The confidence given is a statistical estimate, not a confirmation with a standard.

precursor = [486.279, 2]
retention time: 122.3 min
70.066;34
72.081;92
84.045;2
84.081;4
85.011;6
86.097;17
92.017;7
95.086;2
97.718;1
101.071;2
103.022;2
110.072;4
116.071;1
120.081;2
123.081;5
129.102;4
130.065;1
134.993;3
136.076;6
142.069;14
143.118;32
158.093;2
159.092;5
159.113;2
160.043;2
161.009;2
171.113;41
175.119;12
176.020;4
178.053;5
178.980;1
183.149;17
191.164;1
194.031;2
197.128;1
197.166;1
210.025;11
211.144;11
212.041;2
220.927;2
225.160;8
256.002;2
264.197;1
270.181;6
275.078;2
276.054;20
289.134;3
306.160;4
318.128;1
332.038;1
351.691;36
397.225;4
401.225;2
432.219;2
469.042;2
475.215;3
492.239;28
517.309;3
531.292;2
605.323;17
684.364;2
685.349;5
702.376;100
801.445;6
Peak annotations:
ion	m/z
y5	702.38
imm. V	72.08
b2	171.11
y5++	351.69
imm. P	70.07
a2	143.12
y3	492.24
imm. L/I	86.10
y4	605.32
internal-PL-CO	183.15
y1	175.12
internal-PL	211.14
y6	801.45
b3	270.18
imm. W	159.09
y5-NH3	685.35
y2	306.16
internal-PLW	397.23
y3-NH3	475.22
y2-NH3	289.13
y1-NH3	158.09
y6++	401.23
internal-VP	197.13
internal-WM	318.13
Peptide candidates:
  GLVPLWMR (0.99)
Modifications: none | Monoisotopic mass: 970.5422 Da | Residues whose order the peaks leave open: G1-L2

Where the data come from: The sample was obtained from Drosophila melanogaster. The sample: material: whole adult flies; extract: anti-GFP immunoprecipitate. Digest: trypsin. The measurements were made on Q Exactive.